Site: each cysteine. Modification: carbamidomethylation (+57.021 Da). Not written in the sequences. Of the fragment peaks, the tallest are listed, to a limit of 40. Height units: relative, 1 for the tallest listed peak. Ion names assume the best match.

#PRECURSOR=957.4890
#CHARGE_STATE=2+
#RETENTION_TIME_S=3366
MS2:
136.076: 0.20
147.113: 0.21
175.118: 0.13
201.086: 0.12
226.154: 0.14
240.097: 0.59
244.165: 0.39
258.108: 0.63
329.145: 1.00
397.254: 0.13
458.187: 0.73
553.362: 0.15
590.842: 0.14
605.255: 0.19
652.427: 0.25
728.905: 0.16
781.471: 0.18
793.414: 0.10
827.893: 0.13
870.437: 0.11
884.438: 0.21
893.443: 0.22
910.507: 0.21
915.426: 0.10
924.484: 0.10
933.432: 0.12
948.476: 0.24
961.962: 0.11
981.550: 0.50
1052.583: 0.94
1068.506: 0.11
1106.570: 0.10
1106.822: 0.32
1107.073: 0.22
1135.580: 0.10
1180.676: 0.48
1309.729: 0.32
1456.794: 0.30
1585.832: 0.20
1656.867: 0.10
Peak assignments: y1 147.113; int(AE) 201.086; b2-18 240.097; b2 258.108; b3 329.145; y3 397.254; b4 458.187; y4 553.362; y10^2+ 590.842; b5 605.255; y5 652.427; y12^2+ 728.905; y6 781.471; y13^2+ 793.414; b14^2+ 827.893; b15^2+ 884.438; y7 910.507; b8-18 915.426; b8 933.432; parent-18^2+ 948.476; y8 981.550; y9 1052.583; y10 1180.676; y11 1309.729; y12 1456.794; y13 1585.832; y14 1656.867
Ranked matches:
  [Acetyl]-SQAEFEKAAEEVRHLK - 0.99
Elemental formula: C83H132N24O28
Monoisotopic mass: 1912.9643 Da
Mass error: -0.4 ppm
Protein: Acyl-CoA-binding protein (DBI, P07108)
Species: Homo sapiens
Precursor neutral mass: 1912.963 Da
Residues whose order the peaks leave open: S1-Q2

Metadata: This sample is of Homo sapiens origin. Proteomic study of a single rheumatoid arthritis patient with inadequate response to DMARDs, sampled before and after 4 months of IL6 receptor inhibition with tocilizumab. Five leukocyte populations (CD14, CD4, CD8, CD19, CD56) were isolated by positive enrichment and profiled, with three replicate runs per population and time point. Recorded for this sample: clinical group: rheumatoid arthritis; material: CD14+ monocytes; method: LC-MS/MS Q Exactive. Proteins were digested with trypsin. Fragmented by HCD.